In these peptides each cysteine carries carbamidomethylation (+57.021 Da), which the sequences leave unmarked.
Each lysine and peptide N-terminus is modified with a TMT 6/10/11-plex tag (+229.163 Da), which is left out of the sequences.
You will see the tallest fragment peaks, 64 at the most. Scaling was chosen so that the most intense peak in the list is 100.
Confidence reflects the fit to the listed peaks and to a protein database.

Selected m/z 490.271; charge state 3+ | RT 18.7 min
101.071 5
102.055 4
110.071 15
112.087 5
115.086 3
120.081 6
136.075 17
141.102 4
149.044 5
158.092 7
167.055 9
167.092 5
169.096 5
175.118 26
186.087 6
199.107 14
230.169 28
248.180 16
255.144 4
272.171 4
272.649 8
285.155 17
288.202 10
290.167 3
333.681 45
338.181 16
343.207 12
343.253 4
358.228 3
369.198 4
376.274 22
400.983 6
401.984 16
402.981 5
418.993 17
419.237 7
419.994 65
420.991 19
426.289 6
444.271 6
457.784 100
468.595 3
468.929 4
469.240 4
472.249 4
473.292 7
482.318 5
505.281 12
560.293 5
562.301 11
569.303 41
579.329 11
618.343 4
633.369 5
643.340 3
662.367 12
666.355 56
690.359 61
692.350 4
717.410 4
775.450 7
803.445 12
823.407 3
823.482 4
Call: SSTGQLPPEAPR
P(correct): 0.99
Next best: none
Modified residues: only the fixed ones; Formula: C60[13C]4H106N17[15N]O21; Bonds covered: 9 of 11; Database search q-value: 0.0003; Observed mass: 1467.791 Da
Peak annotations: 101.071 imm(Q) | 102.055 imm(E) | 112.087 imm(R-NH3) | 158.092 y1-NH3 | 175.118 y1 | 230.169 intact tag | 255.144 y2-NH3 | 272.171 y2 | 285.155 y5++ | 333.681 y6++ | 343.207 y3 | 472.249 y4 | 505.281 b3 | 562.301 b4 | 569.303 y5 | 662.367 a5 | 666.355 y6 | 690.359 b5 | 775.450 a6 | 803.445 b6

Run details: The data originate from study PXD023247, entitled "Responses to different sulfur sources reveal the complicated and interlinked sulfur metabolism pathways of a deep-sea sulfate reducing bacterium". The material is from Oceanidesulfovibrio marinus. A sulfate-reducing bacterium isolated from deep-sea cold seep sediment was grown in sulfate-reducing medium with different added sulfur sources (sulfate, thiosulfate, sulfite, sulfide) or incubated in situ at a cold seep versus the laboratory, and its proteome was compared by TMT-labelled quantitative proteomics. The runs are high-pH reverse-phase fractions of a pooled TMT-labelled peptide mixture. Conditions of this sample: run type: fraction series; strain: CS1; material: cells. Proteolysis was carried out with trypsin. Mass spectrometer Q Exactive Plus, fragmentation HCD.